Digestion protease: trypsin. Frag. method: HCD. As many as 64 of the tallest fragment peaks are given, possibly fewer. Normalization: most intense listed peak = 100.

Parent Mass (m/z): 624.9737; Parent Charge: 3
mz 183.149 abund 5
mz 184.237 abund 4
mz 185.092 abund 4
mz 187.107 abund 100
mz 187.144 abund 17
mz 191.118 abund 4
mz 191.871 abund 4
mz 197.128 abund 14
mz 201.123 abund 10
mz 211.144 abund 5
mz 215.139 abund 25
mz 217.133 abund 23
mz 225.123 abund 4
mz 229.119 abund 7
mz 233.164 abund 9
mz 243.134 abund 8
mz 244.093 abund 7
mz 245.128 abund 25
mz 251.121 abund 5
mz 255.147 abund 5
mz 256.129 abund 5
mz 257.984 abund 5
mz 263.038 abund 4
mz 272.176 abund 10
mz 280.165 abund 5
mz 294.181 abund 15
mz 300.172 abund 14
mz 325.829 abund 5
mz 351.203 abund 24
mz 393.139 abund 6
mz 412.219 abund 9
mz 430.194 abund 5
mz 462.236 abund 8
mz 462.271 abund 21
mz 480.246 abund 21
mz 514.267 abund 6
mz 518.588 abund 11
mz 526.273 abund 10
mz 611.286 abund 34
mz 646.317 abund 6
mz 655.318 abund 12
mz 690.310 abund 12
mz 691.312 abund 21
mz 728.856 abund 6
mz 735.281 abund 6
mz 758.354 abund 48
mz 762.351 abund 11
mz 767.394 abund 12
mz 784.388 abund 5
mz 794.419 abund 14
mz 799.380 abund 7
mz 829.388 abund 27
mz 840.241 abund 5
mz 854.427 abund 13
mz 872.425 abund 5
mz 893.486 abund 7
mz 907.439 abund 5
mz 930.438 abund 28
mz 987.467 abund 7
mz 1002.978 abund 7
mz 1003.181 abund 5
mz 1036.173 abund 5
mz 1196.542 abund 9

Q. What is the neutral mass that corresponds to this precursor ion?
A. 1871.899 Da, i.e. (m/z − 1.00728) × 3.

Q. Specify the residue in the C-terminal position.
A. K (lysine).

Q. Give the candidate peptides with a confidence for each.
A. {"ELIKDADSATAFMEGFK": 0.99}

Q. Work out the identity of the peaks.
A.
215.14  a2
225.12  b2-H2O
243.13  b2
294.18  y2
300.17  b5 2+
351.20  y3
430.19  KDAD internal
462.24  y4-H2O
480.25  y4
611.29  y5
758.35  y6
767.39  b7-H2O
829.39  y7
854.43  b8-H2O
930.44  y8

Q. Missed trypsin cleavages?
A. Total missed: 1 (after K4).